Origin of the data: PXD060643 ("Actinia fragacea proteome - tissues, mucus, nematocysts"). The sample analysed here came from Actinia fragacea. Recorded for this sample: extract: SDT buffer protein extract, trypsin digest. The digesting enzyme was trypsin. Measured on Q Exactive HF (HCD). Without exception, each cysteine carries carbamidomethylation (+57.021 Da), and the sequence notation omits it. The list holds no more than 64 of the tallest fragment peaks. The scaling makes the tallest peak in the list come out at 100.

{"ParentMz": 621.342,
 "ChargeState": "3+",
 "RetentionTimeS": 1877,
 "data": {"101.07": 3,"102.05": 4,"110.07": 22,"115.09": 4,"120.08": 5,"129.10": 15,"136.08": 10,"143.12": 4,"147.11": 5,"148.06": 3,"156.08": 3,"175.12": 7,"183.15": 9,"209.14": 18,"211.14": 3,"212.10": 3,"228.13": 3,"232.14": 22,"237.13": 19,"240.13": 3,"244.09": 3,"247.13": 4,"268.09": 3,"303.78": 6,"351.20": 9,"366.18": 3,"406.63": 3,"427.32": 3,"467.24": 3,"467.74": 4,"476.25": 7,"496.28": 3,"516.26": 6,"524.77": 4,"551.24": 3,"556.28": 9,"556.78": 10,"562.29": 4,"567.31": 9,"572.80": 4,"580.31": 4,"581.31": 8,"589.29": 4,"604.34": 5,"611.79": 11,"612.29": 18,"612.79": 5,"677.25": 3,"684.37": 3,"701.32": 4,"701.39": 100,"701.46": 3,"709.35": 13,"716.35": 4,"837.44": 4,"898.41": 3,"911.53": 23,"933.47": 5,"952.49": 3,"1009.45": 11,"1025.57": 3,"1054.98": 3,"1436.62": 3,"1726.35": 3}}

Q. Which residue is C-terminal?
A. Arginine (R).

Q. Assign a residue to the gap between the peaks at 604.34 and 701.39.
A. Between the peaks lies a gap of 97.05, matching proline (P), for which the residue mass is 97.05.

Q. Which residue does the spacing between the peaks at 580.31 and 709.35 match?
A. Gap of 129.04 observed, consistent with residue mass 129.04 for glutamate (E).

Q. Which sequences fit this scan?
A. HVETLEKNPLPSAGTLR
How sure: 99%

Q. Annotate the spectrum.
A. E immonium 102.05; H immonium 110.07; y1 175.12; PL-CO internal 183.15; a2 209.14; PL internal 211.14; NP internal 212.10; b2 237.13; y7++ 351.20; b3 366.18; b8-H2O++ 467.24; b8-H2O++ iso1 467.74; b8++ 476.25; b9-NH3++ 516.26; b9++ 524.77; b5-H2O 562.29; b10-NH3++ 572.80; b5 580.31; b10++ 581.31; y6 604.34; y7-NH3 684.37; y7 701.39; b6 709.35; b7 837.44; y9 911.53; b8-H2O 933.47; y10 1025.57

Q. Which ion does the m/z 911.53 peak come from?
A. The peak at m/z 911.53 is the ion y9, which here means the last 9 residues (PLPSAGTLR), charge 1+.

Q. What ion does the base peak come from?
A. The annotation at m/z 701.39 is y7, which stands for the last 7 residues (PSAGTLR), charge 1+.

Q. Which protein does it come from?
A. Microtubule-associated protein futsch-like (LOC116298974, A0A6P8ICI1, Actinia tenebrosa), residues 250 to 266.

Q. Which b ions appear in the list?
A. b2, b3, b5, b6, b7, b8, b9 and b10.